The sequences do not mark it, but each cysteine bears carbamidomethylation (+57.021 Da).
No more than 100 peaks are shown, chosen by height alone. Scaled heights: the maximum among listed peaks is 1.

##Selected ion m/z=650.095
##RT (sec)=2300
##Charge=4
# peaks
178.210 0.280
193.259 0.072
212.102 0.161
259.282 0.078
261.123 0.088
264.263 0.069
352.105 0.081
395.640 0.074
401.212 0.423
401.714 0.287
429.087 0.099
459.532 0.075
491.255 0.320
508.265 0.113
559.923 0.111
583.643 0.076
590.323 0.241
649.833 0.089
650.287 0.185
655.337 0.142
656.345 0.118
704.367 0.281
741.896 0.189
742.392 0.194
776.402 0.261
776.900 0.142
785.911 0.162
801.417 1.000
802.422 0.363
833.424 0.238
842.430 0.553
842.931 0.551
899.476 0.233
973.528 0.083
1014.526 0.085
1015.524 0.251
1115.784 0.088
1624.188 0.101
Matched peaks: 491.255 y4 | 590.323 y5 | 704.367 y6 | 801.417 y7 | 401.212 y7²⁺ | 741.896 b14²⁺ | 842.430 b16²⁺ | 776.402 b15-H2O²⁺ | 833.424 b16-H2O²⁺ | 212.102 internal PN | 401.714 y7²⁺ iso1 | 742.392 b14²⁺ iso1 | 776.900 b15-H2O²⁺ iso1 | 802.422 y7 iso1 | 842.931 b16²⁺ iso1
Suggested sequence: SPVVTHLTHPGWVASNLPNVSQTR
Confidence in the match: 0.90
Elemental formula: C115H181N35O34 | Calculated mass: 2596.3510 Da | Intensity explained: 65% | Bond coverage: 6 of 23 | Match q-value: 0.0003 | From protein: Short-chain dehydrogenase/reductase SDR (MSMEI_6381, I7GB26) | Precursor neutral mass: 2596.351 Da | Order not shown by the fragments: S1-A14, S15-N16, S21-R24

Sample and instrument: In terms of species, the sample is from Mycolicibacterium smegmatis. The sample: material: cells; genotype: ApeB-FLAG; treatment: anhydrotetracycline induction; dose: 10 ng/mL anhydrotetracycline; time: exponential phase (6 h); medium: Middlebrook 7H9 with 0.2% glycerol and 0.05% Tween 80; extract: anti-FLAG immunoprecipitation eluate. Cleavage enzyme: trypsin. Acquisition: HCD on Orbitrap Fusion Lumos.